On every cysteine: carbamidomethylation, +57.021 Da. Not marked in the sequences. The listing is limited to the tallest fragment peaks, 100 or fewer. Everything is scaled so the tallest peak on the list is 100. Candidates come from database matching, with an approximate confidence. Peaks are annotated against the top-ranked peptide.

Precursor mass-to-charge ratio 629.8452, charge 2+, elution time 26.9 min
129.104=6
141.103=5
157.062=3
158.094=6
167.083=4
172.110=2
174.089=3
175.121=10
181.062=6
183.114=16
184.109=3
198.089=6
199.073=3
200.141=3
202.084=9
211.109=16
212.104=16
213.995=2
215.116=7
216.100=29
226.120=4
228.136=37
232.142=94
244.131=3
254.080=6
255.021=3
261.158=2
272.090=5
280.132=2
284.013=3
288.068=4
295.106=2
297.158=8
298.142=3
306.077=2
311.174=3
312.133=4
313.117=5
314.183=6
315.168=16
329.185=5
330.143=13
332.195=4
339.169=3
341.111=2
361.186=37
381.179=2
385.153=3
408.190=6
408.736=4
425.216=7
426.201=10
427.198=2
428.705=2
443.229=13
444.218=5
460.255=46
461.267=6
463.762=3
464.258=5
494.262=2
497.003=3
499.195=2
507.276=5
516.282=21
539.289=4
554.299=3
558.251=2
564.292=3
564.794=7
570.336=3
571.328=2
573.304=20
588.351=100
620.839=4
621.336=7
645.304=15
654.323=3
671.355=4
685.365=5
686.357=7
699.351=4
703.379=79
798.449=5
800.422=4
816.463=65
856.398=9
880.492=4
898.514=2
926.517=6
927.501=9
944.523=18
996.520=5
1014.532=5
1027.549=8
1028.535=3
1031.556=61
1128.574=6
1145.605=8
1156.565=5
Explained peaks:
| m/z | ion |
|---|---|
| 175.121 | y1 |
| 232.142 | y2 |
| 361.186 | y3 |
| 460.255 | y4 |
| 588.351 | y5 |
| 703.379 | y6 |
| 816.463 | y7 |
| 408.736 | y7++ |
| 944.523 | y8 |
| 1031.556 | y9 |
| 516.282 | y9++ |
| 1145.605 | y10 |
| 573.304 | y10++ |
| 228.136 | b2 |
| 315.168 | b3 |
| 443.229 | b4 |
| 898.514 | b8 |
| 1027.549 | b9 |
| 158.094 | y1-NH3 |
| 215.116 | y2-NH3 |
| 570.336 | y5-H2O |
| 571.328 | y5-NH3 |
| 685.365 | y6-H2O |
| 686.357 | y6-NH3 |
| 798.449 | y7-H2O |
| 926.517 | y8-H2O |
| 927.501 | y8-NH3 |
| 463.762 | y8-H2O++ |
| 1014.532 | y9-NH3 |
| 507.276 | y9-H2O++ |
| 1128.574 | y10-NH3 |
| 564.794 | y10-NH3++ |
| 211.109 | b2-NH3 |
| 297.158 | b3-H2O |
| 298.142 | b3-NH3 |
| 425.216 | b4-H2O |
| 426.201 | b4-NH3 |
| 539.289 | b5-NH3 |
| 880.492 | b8-H2O |
| 200.141 | a2 |
| 620.839 | prec-H2O++ |
| 621.336 | prec-NH3++ |
| 174.089 | int NS-CO |
| 198.089 | int SQ-H2O |
| 202.084 | int NS |
| 216.100 | int SQ |
| 244.131 | int DK |
| 311.174 | int SQL-H2O |
| 312.133 | int NSQ-H2O |
| 329.185 | int SQL |
| 330.143 | int NSQ |
Possible identities:
1) INSQLDKVEGR	99%
Theoretical neutral mass: 1257.6677 Da; Precursor error: +6.5 ppm; Bonds covered: 10 of 10; From protein: Acyl-coenzyme A thioesterase THEM4 (THEM4, Q5T1C6); Protein's organism: Homo sapiens

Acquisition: The analysed material came from Homo sapiens. Method used for fragmentation: HCD.